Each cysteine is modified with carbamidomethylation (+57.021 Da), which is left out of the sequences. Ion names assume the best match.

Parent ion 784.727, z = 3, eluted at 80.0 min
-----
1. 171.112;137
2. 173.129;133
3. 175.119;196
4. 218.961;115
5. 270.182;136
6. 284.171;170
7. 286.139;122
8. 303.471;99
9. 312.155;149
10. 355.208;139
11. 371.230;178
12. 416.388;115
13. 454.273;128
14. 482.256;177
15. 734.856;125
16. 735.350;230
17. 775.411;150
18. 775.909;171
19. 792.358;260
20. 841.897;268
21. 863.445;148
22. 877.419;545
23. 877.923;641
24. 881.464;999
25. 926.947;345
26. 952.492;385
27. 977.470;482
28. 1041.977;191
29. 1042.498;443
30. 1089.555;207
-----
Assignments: 881.464 -> y(8) | 877.923 -> y(16) 2+ isotope | 877.419 -> y(16) 2+ | 977.470 -> y(18) 2+ | 952.492 -> y(9) | 926.947 -> y(17) 2+ | 841.897 -> y(15) 2+ | 792.358 -> y(14) 2+ | 1089.555 -> y(10) | 1041.977 -> y(19) 2+ | 371.230 -> internal-TVAV | 482.256 -> b(5)-H2O | 284.171 -> y(2) | 355.208 -> y(3) | 171.112 -> b(2) | 270.182 -> b(3) | 454.273 -> y(4) | 734.856 -> y(13) 2+ | 286.139 -> internal-GVE
Candidate sequences:
#1 LGVETVAVDSYEHAPAMQVAHK	very strong, 99%
Modified residues: none | Formula: C103H162N28O33S | Monoisotopic mass: 2351.1580 Da | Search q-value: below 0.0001 | Protein: Formate-dependent phosphoribosylglycinamide formyltransferase (purT, A0ABN3ZM55) | Protein's organism: Bacillus atrophaeus | Residues the ladder does not order: L1-G2, S10-E12, P15-Q18, H21-K22

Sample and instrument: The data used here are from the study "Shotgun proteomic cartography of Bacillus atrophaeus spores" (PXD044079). Sample from Bacillus atrophaeus ATCC 9372. Sample details: strain: ATCC 9372; material: spores; extract: SDS-PAGE single band, trypsin digest. Peptides were produced with trypsin as the protease. Spectrometer: Q Exactive HF.